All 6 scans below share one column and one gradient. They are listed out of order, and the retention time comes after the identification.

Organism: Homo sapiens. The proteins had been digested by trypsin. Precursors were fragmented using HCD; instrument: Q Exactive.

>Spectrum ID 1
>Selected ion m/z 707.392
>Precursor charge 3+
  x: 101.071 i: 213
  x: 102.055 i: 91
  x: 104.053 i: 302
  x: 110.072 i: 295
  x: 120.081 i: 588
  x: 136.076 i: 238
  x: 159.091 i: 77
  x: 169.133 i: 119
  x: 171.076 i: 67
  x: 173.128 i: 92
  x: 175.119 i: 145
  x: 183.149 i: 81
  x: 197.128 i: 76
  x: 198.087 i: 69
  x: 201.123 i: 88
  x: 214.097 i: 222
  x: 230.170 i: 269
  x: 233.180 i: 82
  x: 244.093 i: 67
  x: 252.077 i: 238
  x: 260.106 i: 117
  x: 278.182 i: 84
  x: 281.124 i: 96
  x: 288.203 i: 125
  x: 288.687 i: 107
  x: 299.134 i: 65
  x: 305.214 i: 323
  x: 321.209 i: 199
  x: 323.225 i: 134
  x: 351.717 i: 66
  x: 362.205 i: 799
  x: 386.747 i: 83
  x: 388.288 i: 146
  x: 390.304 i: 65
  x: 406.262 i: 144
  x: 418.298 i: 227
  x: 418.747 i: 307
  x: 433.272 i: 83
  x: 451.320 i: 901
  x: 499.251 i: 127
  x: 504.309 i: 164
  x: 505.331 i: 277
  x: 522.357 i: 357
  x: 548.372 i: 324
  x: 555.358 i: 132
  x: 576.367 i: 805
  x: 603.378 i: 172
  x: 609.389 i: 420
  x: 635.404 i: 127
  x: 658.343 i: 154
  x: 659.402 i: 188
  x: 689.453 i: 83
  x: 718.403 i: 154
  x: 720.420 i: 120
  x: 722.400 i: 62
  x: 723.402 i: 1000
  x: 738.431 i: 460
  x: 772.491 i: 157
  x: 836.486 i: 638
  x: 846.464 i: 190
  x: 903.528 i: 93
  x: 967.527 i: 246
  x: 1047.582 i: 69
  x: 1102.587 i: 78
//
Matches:
1) [+304.2071]-TVAM[+15.9949]LMQSTVESAK[+304.2071] - high
Explained peaks:
* 451.320 = y(1)
* 522.357 = y(2)
* 609.389 = y(3)
* 738.431 = y(4)
* 406.262 = b(1)
* 505.331 = b(2)
* 576.367 = b(3)
* 723.402 = b(4)
* 836.486 = b(5)
* 967.527 = b(6)
* 720.420 = y(4)-H2O
* 659.402 = b(4)-CH4SO
* 772.491 = b(5)-CH4SO
* 903.528 = b(6)-CH4SO
* 548.372 = a(3)
* 173.128 = TV-CO internal
* 201.123 = TV internal
* 260.106 = MQ internal
* 101.071 = immonium Q
* 102.055 = immonium E
* 104.053 = immonium M
* 305.214 = whole tag
Recorded at 59.7 min

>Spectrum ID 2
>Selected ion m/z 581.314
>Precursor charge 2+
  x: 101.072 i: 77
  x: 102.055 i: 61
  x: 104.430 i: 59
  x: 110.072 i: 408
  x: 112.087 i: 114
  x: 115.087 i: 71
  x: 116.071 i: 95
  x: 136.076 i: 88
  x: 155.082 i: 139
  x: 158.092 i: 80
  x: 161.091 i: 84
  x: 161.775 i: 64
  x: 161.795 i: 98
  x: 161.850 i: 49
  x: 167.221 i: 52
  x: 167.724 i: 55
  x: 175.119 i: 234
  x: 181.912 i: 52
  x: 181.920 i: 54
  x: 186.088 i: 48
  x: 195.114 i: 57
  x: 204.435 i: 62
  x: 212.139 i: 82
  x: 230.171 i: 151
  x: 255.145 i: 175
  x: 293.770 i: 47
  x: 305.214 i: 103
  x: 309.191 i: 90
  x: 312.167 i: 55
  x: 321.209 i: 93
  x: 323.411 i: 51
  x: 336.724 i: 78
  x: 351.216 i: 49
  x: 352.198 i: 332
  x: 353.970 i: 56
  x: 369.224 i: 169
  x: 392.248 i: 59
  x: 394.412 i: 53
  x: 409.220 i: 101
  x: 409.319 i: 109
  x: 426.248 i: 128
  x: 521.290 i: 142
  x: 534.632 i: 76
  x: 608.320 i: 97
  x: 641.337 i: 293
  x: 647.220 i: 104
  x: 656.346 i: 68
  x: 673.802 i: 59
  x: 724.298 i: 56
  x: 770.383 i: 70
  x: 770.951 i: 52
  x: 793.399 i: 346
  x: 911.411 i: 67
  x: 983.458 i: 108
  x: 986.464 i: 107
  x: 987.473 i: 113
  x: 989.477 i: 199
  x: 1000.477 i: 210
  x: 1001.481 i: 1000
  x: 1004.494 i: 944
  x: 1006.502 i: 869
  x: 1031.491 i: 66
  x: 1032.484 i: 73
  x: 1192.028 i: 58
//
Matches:
1) [+304.2071]-SESQGPPR - high
Explained peaks:
* 175.119 = y(1)
* 369.224 = y(3)
* 426.248 = y(4)
* 641.337 = y(6)
* 770.383 = y(7)
* 392.248 = b(1)
* 521.290 = b(2)
* 608.320 = b(3)
* 793.399 = b(5)
* 158.092 = y(1)-NH3
* 255.145 = y(2)-NH3
* 351.216 = y(3)-H2O
* 352.198 = y(3)-NH3
* 409.220 = y(4)-NH3
* 312.167 = y(6)-H2O(2+)
* 101.072 = immonium Q
* 102.055 = immonium E
* 112.087 = immonium R-NH3
* 305.214 = whole tag
Recorded at 20.4 min

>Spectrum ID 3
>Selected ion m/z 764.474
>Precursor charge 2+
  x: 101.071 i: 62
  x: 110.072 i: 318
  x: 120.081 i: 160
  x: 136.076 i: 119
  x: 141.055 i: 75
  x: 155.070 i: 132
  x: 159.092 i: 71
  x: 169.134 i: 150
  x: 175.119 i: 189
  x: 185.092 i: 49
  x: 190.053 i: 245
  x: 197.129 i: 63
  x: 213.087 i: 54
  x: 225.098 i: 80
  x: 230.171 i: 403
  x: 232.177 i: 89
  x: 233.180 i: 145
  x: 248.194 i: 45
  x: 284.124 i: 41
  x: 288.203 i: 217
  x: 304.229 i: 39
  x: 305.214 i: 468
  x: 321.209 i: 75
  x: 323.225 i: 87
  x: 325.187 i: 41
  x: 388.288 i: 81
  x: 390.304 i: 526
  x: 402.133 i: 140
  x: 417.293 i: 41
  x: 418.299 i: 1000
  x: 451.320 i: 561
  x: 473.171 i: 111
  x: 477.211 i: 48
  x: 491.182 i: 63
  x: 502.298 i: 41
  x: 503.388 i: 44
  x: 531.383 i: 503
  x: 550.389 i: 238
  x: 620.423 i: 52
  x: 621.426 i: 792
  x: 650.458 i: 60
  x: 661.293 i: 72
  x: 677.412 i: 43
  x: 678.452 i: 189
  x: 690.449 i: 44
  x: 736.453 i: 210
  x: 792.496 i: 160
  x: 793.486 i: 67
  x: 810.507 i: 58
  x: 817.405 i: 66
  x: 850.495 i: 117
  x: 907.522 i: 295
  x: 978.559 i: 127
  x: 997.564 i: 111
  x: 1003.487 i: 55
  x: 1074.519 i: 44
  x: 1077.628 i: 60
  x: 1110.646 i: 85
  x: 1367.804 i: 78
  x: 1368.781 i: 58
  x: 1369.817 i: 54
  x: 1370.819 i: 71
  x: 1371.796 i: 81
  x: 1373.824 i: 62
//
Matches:
1) [+304.2071]-ILFNN[+0.9840]AVK[+304.2071] - high
Explained peaks:
* 451.320 = y(1)
* 550.389 = y(2)
* 621.426 = y(3)
* 736.453 = y(4)
* 850.495 = y(5)
* 997.564 = y(6)
* 1110.646 = y(7)
* 418.299 = b(1)
* 531.383 = b(2)
* 678.452 = b(3)
* 792.496 = b(4)
* 907.522 = b(5)
* 978.559 = b(6)
* 1077.628 = b(7)
* 390.304 = a(1)
* 503.388 = a(2)
* 650.458 = a(3)
* 120.081 = immonium F
* 305.214 = whole tag
Recorded at 58.5 min

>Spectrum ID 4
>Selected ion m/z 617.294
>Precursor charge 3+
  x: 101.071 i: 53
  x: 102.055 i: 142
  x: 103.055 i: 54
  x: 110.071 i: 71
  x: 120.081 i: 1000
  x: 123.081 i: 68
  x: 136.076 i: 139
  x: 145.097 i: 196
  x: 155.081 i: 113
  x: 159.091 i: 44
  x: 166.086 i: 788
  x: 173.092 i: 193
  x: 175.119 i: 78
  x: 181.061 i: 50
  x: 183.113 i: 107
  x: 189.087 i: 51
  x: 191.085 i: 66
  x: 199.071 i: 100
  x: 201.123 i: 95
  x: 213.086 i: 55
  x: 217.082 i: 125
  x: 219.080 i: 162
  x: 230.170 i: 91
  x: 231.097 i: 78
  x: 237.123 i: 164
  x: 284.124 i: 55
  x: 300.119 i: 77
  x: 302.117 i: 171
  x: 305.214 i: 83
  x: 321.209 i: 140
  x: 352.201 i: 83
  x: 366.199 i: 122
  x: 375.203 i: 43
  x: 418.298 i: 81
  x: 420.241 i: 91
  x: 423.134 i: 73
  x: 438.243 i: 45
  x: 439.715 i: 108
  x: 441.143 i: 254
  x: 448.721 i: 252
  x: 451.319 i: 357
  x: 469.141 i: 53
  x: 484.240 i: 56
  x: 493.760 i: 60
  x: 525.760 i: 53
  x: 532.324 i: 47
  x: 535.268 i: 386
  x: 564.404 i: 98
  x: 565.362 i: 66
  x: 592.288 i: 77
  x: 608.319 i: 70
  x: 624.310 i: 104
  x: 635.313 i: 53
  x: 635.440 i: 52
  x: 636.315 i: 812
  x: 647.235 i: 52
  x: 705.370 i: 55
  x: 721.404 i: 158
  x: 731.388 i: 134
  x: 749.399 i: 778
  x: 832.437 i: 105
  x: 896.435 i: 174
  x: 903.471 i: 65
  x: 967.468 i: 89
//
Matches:
1) [+304.2071]-DDTIM[+15.9949]ATESEVTAF - high
Explained peaks:
* 166.086 = y(1)
* 237.123 = y(2)
* 420.241 = b(1)
* 535.268 = b(2)
* 636.315 = b(3)
* 749.399 = b(4)
* 896.435 = b(5)
* 967.468 = b(6)
* 731.388 = b(4)-H2O
* 832.437 = b(5)-CH4SO
* 903.471 = b(6)-CH4SO
* 608.319 = a(3)
* 721.404 = a(4)
* 145.097 = AT-CO internal
* 155.081 = AT-H2O internal
* 173.092 = AT internal
* 183.113 = VT-H2O internal
* 189.087 = DT-CO internal
* 191.085 = M[+15.9949]A-CO internal
* 199.071 = DT-H2O internal
* 201.123 = VT internal
* 213.086 = TE-H2O internal
* 217.082 = DT internal
* 219.080 = M[+15.9949]A internal
* 231.097 = TE internal
* 102.055 = immonium E
* 120.081 = immonium F
* 305.214 = whole tag
Recorded at 64.7 min

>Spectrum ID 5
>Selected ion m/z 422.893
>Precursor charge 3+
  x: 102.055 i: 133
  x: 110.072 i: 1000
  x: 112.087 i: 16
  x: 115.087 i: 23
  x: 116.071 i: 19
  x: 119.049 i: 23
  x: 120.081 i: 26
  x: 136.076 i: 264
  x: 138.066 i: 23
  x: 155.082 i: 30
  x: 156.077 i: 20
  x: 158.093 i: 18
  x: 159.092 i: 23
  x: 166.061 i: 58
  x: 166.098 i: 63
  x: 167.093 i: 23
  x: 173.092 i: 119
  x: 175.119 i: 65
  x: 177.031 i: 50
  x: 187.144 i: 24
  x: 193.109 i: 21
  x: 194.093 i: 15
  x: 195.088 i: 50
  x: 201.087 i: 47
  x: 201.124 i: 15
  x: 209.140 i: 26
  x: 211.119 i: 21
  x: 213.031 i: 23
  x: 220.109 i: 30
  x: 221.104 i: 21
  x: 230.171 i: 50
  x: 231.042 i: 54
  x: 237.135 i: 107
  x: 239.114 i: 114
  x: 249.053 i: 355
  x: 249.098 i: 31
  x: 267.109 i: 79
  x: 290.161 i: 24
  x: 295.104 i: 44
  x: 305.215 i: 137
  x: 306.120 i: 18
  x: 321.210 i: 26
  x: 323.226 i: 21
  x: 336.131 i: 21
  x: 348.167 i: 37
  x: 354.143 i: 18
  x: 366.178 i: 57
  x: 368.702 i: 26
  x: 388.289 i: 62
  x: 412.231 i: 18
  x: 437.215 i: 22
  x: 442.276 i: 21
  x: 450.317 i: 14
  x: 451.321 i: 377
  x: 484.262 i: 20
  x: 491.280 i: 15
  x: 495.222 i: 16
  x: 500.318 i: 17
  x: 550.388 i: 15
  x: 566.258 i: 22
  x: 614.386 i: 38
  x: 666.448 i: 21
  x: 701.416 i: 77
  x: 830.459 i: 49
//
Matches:
1) AEVHESYK[+304.2071] - high
Explained peaks:
* 451.321 = y(1)
* 614.386 = y(2)
* 701.416 = y(3)
* 830.459 = y(4)
* 484.262 = y(5)(2+)
* 201.087 = b(2)
* 437.215 = b(4)
* 566.258 = b(5)
* 173.092 = a(2)
* 209.140 = VH-CO internal
* 237.135 = VH internal
* 239.114 = HE-CO internal
* 249.098 = HE-H2O internal
* 267.109 = HE internal
* 336.131 = HES-H2O internal
* 348.167 = EVH-H2O internal
* 354.143 = HES internal
* 366.178 = EVH internal
* 495.222 = EVHE internal
* 102.055 = immonium E
* 110.072 = immonium H
* 136.076 = immonium Y
* 305.215 = whole tag
Recorded at 22.1 min

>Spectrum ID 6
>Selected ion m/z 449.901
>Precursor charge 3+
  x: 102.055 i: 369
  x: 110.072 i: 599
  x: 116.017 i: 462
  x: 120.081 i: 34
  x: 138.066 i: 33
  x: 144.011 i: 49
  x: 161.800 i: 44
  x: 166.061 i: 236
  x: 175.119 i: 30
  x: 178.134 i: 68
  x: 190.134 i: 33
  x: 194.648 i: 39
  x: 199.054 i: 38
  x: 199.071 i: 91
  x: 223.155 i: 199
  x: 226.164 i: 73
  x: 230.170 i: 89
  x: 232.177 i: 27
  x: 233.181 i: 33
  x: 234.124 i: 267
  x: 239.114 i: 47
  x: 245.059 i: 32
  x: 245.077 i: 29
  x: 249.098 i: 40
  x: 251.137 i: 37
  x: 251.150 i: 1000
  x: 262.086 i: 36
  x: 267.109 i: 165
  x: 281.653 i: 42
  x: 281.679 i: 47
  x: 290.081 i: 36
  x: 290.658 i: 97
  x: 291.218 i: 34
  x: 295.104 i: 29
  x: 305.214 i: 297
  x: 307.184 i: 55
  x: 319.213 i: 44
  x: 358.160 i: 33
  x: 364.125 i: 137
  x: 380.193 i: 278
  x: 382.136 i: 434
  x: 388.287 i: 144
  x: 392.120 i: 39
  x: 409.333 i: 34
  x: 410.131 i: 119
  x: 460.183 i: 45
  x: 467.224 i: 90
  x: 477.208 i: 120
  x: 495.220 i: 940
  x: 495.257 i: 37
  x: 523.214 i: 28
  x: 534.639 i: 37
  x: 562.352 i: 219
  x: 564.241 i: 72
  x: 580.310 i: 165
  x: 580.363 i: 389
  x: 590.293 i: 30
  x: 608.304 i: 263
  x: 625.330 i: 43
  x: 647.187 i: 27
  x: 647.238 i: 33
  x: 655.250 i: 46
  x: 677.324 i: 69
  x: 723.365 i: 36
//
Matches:
1) LHEDLC[+57.0215]EK[+304.2071] - high
Explained peaks:
* 226.164 = y(1)(2+)
* 580.363 = y(2)
* 251.150 = b(2)
* 380.193 = b(3)
* 495.220 = b(4)
* 608.304 = b(5)
* 562.352 = y(2)-H2O
* 281.679 = y(2)-H2O(2+)
* 723.365 = y(3)-NH3
* 477.208 = b(4)-H2O
* 590.293 = b(5)-H2O
* 223.155 = a(2)
* 467.224 = a(4)
* 580.310 = a(5)
* 239.114 = HE-CO internal
* 245.077 = ED internal
* 249.098 = HE-H2O internal
* 262.086 = C[+57.0215]E-CO internal
* 267.109 = HE internal
* 290.081 = C[+57.0215]E internal
* 358.160 = EDL internal
* 364.125 = HED-H2O internal
* 382.136 = HED internal
* 102.055 = immonium E
* 110.072 = immonium H
* 305.214 = whole tag
Recorded at 27.8 min